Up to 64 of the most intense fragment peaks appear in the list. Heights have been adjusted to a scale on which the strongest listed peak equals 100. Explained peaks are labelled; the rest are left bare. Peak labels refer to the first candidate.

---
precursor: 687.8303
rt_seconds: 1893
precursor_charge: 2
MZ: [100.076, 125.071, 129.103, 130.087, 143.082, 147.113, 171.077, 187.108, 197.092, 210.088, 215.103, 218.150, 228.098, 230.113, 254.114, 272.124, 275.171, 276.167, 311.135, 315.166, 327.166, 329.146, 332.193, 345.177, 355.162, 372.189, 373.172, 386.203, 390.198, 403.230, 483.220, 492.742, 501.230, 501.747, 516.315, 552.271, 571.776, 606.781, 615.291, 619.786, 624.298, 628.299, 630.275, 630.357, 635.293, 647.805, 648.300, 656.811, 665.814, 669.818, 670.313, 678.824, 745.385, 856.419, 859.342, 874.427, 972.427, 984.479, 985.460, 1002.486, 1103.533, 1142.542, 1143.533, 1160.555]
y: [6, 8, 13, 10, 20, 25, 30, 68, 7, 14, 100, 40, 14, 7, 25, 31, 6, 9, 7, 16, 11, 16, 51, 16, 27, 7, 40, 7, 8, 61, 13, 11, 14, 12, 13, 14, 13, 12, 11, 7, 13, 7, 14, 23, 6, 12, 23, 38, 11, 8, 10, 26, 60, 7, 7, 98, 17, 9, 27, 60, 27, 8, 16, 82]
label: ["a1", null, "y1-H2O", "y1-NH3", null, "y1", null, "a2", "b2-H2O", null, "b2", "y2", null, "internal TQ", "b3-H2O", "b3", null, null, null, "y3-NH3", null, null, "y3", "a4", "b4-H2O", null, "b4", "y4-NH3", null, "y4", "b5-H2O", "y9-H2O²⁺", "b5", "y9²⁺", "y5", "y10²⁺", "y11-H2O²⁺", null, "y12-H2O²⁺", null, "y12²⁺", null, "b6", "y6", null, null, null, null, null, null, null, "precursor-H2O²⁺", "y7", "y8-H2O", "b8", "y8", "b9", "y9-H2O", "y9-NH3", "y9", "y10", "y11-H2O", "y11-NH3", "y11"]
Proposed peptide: [Delta:H(2)C(2)]-TSGTQEDNLANAK [0.80]
Measured neutral mass: 1373.646 Da

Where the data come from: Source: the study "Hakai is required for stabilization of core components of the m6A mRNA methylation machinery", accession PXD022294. Derived from Drosophila melanogaster. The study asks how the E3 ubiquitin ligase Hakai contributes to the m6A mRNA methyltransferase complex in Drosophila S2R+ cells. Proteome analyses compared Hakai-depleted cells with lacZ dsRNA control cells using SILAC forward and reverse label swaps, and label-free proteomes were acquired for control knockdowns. Protease used: trypsin. Fragment spectra were generated by HCD and measured on Q Exactive Plus.